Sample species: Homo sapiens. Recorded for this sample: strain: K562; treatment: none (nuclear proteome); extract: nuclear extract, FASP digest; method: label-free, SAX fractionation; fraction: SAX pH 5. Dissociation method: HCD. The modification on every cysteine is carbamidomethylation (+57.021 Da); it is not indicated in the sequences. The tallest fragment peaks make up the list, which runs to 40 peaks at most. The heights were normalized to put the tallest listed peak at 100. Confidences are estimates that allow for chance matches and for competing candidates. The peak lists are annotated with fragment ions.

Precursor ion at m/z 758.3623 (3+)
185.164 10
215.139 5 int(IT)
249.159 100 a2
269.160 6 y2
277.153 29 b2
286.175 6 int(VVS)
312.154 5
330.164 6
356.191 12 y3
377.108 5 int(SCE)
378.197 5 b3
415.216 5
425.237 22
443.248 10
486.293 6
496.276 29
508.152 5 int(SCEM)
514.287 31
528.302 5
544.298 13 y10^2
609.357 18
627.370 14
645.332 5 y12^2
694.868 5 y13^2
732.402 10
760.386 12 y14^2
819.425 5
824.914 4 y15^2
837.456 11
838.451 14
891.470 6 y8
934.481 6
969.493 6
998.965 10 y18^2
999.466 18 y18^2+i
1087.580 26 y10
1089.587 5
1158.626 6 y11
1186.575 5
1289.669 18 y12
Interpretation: YITSCEMVMAPVHEAVVSLH - 0.99
Modifications: only the fixed ones | Molecular formula: C99H157N25O30S3 | Mass error: -1.7 ppm | Matched intensity: 57% | Source protein: THO complex subunit 2 (THOC2, Q8NI27) | Position in protein: 849-868 | Protein's organism: Homo sapiens